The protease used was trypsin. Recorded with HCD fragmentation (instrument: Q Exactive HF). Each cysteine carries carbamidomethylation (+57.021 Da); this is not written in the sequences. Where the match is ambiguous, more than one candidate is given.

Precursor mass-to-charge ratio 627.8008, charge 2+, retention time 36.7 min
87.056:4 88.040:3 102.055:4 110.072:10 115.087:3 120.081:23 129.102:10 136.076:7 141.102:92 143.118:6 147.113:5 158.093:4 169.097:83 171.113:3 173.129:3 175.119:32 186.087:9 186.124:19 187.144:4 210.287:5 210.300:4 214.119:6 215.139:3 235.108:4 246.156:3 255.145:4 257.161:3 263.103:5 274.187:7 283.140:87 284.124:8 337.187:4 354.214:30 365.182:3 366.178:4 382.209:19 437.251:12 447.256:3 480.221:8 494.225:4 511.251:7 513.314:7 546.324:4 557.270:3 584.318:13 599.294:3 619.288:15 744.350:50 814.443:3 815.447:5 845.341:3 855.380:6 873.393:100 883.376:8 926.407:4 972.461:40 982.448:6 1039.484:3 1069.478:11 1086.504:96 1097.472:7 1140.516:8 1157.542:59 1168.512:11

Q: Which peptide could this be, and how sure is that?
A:
* PANVECFYVR	almost certain

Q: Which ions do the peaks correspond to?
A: 87.056 (imm N) | 102.055 (imm E) | 120.081 (imm F) | 136.076 (imm Y) | 141.102 (a2) | 158.093 (y1-17) | 169.097 (b2) | 175.119 (y1) | 186.087 (int(AN)) | 186.124 (int(NV-28)) | 214.119 (int(NV)) | 255.145 (a3) | 257.161 (y2-17) | 274.187 (y2) | 283.140 (b3) | 354.214 (a4) | 365.182 (b4-17) | 382.209 (b4) | 437.251 (y3) | 494.225 (b5-17) | 511.251 (b5) | 584.318 (y4) | 619.288 (precursor-17(2+)) | 744.350 (y5) | 855.380 (y6-18) | 873.393 (y6) | 972.461 (y7) | 1069.478 (y8-17) | 1086.504 (y8) | 1140.516 (y9-17) | 1157.542 (y9)

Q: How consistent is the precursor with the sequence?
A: The m/z calculates to 627.8004, so the error is +0.6 ppm.